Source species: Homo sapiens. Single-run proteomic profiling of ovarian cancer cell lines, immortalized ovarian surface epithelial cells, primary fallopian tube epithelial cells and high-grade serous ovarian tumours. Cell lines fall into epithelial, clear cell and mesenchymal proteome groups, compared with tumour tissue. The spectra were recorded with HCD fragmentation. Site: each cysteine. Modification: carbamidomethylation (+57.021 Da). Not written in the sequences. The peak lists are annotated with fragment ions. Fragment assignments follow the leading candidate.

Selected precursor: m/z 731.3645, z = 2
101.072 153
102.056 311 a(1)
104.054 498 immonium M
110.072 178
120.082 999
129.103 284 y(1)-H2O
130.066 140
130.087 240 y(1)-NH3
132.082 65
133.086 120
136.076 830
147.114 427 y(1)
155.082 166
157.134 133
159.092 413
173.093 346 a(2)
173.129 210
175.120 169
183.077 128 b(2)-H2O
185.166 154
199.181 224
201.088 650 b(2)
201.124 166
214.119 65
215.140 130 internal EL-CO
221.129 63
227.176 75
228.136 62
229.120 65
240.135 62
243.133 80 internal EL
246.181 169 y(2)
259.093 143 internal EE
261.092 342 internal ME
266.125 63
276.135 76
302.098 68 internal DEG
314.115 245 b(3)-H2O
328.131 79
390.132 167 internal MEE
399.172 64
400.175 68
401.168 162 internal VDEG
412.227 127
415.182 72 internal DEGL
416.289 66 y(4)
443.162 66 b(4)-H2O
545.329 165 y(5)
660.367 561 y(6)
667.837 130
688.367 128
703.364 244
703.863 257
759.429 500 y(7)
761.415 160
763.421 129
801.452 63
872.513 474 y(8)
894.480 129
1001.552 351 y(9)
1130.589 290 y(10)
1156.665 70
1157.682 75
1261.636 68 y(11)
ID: EAMEELVDEGLVK
Confidence in the match: 0.99
Could also be: none found
Molecular formula: C62H104N14O24S | Theoretical neutral mass: 1460.7069 Da | Intensity explained: 52% | Bond coverage: 10 of 12 | Observed mass: 1460.714 Da | Order not fixed by the main ion series: E1-A2, G10-L11